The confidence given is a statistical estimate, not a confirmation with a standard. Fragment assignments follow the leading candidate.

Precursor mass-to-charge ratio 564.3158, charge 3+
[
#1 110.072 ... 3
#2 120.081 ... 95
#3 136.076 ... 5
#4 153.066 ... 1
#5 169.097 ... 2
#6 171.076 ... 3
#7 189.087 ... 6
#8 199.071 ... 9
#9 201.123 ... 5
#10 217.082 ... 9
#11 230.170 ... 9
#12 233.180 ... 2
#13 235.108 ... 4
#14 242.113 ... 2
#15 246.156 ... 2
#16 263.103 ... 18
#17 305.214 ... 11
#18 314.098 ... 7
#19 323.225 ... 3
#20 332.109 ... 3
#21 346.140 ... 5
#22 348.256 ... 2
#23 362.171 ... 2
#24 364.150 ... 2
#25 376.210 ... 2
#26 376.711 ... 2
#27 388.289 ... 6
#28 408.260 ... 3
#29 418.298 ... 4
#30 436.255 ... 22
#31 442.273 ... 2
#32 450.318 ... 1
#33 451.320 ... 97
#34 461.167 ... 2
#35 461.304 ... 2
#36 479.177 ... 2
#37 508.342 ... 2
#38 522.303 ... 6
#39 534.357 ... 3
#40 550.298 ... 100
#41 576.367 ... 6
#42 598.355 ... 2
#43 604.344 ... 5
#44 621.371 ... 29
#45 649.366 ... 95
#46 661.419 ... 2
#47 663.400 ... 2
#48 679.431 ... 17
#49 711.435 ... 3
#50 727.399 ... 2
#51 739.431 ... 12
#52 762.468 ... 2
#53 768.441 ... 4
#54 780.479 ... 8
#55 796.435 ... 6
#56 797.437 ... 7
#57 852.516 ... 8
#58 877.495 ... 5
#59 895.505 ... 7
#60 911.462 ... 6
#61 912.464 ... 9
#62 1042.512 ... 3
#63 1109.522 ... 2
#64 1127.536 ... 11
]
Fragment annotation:
* 451.320 = y1
* 679.431 = y3
* 780.479 = y4
* 895.505 = y5
* 436.255 = b1
* 550.298 = b2
* 649.366 = b3
* 796.435 = b4
* 911.462 = b5
* 1127.536 = b7
* 661.419 = y3-H2O
* 762.468 = y4-H2O
* 877.495 = y5-H2O
* 1109.522 = b7-H2O
* 408.260 = a1
* 522.303 = a2
* 621.371 = a3
* 768.441 = a4
* 189.087 = int(DT-CO)
* 199.071 = int(DT-H2O)
* 217.082 = int(DT)
* 235.108 = int(FD-CO)
* 263.103 = int(FD)
* 314.098 = int(DTD-H2O)
* 332.109 = int(DTD)
* 346.140 = int(FDT-H2O)
* 362.171 = int(VFD)
* 364.150 = int(FDT)
* 479.177 = int(FDTD)
* 120.081 = imm F
* 305.214 = tag ion
Proposed sequence: (+304.21)-MNVFDTDLK(+304.21)
Chance of being right: 0.99
Other possibilities: none close
Modifications: a TMTpro tag on the N-terminus and a TMTpro tag on K9; Elemental formula: C63[13C]14H125N13[15N]4O22S; Theoretical neutral mass: 1689.9257 Da; Precursor mass error: -0.1 ppm; Protein match: Calcium-transporting ATPase (ATP2A2, A0A9F2R1C7); Taxon: Python bivittatus; Precursor neutral mass: 1689.926 Da

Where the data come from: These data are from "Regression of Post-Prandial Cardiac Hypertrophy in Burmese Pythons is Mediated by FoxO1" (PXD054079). Sample organism: Python bivittatus. Recorded for this sample: material: heart ventricle tissue; mixed: pooled feeding timepoints (TMT multiplex). Digestion was done with trypsin. Instrument used: Q Exactive HF-X. Fragment m/z values are singly charged equivalents where a charge could be assigned, and as recorded otherwise.